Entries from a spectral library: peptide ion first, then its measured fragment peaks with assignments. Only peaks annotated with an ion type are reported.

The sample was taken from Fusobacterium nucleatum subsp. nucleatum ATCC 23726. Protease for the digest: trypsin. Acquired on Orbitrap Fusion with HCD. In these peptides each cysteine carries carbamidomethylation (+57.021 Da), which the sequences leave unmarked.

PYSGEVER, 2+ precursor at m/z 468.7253
```
Mz: 676.33, I: 999, annotation: y6
Mz: 233.13, I: 740, annotation: a2
Mz: 839.39, I: 679, annotation: y7
Mz: 136.08, I: 347, annotation: imm(Y)
Mz: 175.12, I: 335, annotation: y1
Mz: 589.30, I: 189, annotation: y5
Mz: 403.23, I: 158, annotation: y3
Mz: 274.10, I: 154, annotation: SGE internal
Mz: 373.17, I: 146, annotation: SGEV internal
Mz: 261.12, I: 113, annotation: b2
Mz: 821.38, I: 80, annotation: y7-H2O
Mz: 287.14, I: 75, annotation: y2-NH3
Mz: 386.20, I: 70, annotation: y3-NH3
Mz: 102.05, I: 65, annotation: imm(E)
Mz: 158.09, I: 42, annotation: y1-NH3
Mz: 437.17, I: 40, annotation: YSGE internal
Mz: 304.16, I: 38, annotation: y2
Mz: 659.30, I: 36, annotation: y6-NH3
Mz: 658.32, I: 34, annotation: y6-H2O
Mz: 286.14, I: 29, annotation: GEV internal
Mz: 112.09, I: 29, annotation: imm(R-NH3)
Mz: 532.27, I: 28, annotation: y4
Mz: 385.22, I: 24, annotation: y3-H2O
```
Match confidence: 99%